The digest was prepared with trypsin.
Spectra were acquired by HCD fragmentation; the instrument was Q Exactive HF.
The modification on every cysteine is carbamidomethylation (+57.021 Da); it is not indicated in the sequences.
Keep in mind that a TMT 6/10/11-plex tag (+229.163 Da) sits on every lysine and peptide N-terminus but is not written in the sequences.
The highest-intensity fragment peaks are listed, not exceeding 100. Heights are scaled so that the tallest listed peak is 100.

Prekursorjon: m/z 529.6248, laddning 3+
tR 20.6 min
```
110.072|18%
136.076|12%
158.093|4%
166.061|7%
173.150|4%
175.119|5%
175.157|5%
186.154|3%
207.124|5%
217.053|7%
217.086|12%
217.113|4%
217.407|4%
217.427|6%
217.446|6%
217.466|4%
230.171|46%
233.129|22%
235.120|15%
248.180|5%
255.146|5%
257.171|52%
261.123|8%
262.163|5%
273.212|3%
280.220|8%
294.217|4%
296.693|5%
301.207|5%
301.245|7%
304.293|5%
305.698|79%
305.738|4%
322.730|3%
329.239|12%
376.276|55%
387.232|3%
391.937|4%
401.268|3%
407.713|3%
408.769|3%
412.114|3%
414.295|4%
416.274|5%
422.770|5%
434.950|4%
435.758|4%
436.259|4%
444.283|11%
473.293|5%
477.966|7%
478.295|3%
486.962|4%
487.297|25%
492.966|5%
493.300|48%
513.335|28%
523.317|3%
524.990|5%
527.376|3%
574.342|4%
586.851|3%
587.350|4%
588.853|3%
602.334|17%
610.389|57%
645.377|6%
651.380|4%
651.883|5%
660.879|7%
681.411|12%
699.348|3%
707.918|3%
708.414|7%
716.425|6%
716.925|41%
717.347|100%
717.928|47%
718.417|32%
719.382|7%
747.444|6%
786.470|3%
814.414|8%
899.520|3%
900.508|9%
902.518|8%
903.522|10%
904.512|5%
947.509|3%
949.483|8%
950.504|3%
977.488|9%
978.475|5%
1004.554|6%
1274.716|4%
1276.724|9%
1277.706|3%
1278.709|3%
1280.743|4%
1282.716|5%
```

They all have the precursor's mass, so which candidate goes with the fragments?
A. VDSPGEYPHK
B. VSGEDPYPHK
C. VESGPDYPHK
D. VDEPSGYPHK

The answer is B. The number of matched b and y ions is 9 for A, 13 for B, 10 for C and 9 for D.

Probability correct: 99%
Fragment assignments: [(305.698, "y3 2+"), (610.389, "y3"), (376.276, "y1"), (257.171, "y2 2+"), (230.171, "whole tag"), (513.335, "y2"), (233.129, "internal PY-CO"), (110.072, "imm. H"), (602.334, "b4"), (235.120, "internal PH"), (136.076, "imm. Y"), (329.239, "b1"), (977.488, "b7"), (261.123, "internal PY"), (949.483, "a7"), (814.414, "b6"), (301.245, "a1"), (416.274, "b2"), (207.124, "internal PH-CO"), (473.293, "b3"), (436.259, "y5 2+ M+1"), (435.758, "y5 2+"), (574.342, "a4"), (387.232, "y4 2+"), (699.348, "b5-H2O")]